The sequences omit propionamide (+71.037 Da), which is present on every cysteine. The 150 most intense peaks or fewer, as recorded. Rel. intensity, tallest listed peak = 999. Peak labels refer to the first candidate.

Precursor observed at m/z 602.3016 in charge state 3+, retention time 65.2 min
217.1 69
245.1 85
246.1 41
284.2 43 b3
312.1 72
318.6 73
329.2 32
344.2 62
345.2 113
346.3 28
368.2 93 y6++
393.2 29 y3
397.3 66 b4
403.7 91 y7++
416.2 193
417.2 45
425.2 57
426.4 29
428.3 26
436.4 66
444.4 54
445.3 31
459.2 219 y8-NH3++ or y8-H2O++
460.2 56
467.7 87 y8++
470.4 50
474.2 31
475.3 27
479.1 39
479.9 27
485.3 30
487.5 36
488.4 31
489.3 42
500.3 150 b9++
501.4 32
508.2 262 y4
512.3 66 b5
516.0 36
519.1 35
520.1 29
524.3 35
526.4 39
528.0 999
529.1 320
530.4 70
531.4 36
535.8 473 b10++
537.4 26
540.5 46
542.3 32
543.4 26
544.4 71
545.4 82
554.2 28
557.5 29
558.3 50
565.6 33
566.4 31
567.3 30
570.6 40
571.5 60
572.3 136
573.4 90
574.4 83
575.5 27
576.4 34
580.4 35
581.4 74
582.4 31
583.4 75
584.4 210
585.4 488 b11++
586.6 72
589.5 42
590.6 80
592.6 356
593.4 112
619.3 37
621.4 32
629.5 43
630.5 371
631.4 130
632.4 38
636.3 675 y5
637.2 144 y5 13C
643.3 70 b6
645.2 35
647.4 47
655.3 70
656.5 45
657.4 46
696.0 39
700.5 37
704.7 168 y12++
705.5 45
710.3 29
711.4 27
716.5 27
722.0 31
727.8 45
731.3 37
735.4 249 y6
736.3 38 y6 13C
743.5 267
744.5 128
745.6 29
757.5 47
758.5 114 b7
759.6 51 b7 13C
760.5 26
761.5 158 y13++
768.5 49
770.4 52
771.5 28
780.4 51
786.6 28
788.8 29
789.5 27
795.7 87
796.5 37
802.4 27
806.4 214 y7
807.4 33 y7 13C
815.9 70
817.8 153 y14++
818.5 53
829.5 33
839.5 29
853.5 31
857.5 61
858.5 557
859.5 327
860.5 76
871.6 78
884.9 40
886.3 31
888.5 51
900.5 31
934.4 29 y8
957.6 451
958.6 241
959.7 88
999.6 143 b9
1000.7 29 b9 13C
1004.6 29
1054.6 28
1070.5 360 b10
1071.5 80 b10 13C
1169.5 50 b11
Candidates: {"VALLDMDLQAVQDM[Oxidation]AR": "99%"}
Formula: C75H129N21O26S2
Calculated mass: 1803.8859 Da
Mass error: -1.6 ppm
Matched intensity: 34%
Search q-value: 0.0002
Measured neutral mass: 1803.883 Da
Order taken from the database: V1-A2, M14-R16

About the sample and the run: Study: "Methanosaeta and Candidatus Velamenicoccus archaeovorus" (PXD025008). Sample conditions: run type: fraction series; organism: Methanosaeta and Candidatus Velamenicoccus archaeovorus (enrichment culture); material: cells; medium: methanogenic medium with limonene as carbon source; extract: 10 000 S pellet (10kS cells); fraction: gel slice 02. The enzyme used for digestion was trypsin. Instrument and fragmentation method: LTQ Orbitrap Velos, CID. Fragments were measured at unit resolution, so match them within 0.5 m/z.